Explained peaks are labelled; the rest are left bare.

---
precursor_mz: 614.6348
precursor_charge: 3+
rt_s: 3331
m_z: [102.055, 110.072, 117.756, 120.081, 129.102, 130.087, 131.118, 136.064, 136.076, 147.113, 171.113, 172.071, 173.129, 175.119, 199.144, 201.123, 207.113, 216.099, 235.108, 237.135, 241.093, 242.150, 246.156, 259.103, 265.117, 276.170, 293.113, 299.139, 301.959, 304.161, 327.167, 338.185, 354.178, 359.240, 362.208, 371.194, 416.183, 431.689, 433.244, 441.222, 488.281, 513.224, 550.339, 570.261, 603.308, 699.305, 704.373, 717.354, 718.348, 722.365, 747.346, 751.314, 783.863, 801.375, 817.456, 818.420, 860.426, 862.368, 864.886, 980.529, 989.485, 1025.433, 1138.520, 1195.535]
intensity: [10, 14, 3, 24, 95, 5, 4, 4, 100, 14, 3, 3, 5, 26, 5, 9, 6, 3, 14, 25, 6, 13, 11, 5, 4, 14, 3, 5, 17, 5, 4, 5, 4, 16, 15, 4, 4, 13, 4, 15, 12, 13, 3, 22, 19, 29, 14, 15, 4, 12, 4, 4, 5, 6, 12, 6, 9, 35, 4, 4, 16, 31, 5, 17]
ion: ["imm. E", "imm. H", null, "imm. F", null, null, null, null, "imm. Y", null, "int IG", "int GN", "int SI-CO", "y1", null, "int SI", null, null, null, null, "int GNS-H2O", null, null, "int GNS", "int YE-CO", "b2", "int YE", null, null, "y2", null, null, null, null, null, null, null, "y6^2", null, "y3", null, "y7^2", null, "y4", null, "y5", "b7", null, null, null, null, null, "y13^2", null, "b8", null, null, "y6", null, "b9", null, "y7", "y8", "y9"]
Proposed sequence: FKGNSIGIYYEEHER
Assignment confidence: 0.98
Modified residues: none; Monoisotopic mass: 1840.8744 Da; Mass error: +4.4 ppm; Backbone bonds with an ion: 10 of 14

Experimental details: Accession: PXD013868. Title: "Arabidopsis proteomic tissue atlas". This sample is of Arabidopsis thaliana origin. Recorded for this sample: strain: Columbia-0; genotype: wild type. Digested with trypsin. Instrument = Q Exactive HF; fragmentation = HCD.